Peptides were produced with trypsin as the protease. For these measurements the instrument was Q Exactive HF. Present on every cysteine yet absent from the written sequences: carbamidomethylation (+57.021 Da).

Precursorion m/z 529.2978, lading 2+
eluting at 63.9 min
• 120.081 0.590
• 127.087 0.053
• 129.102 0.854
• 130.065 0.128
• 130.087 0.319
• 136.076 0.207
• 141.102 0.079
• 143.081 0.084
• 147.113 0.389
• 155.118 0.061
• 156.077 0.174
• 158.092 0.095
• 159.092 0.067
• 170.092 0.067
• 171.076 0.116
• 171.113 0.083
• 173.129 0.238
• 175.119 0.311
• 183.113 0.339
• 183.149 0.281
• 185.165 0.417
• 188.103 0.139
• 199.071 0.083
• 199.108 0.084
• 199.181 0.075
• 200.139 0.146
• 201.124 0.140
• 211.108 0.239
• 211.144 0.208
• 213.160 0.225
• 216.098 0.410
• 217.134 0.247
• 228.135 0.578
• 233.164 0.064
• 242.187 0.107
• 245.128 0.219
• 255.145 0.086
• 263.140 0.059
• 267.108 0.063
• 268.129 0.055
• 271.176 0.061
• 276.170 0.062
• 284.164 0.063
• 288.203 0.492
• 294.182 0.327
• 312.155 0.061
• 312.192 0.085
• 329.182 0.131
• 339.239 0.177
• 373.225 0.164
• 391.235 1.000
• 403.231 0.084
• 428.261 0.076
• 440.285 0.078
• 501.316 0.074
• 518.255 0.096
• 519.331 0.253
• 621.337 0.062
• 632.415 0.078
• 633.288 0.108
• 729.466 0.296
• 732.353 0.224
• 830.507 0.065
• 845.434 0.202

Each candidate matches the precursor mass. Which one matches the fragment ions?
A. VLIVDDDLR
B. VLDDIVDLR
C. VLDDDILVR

Answer: A (VLIVDDDLR).

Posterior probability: 99%
Matched peaks: y1 (175.119), y2 (288.203), y3 (403.231), y4 (518.255), y5 (633.288), y6 (732.353), y7 (845.434), b2 (213.160), y1-NH3 (158.092), y2-NH3 (271.176), a2 (185.165)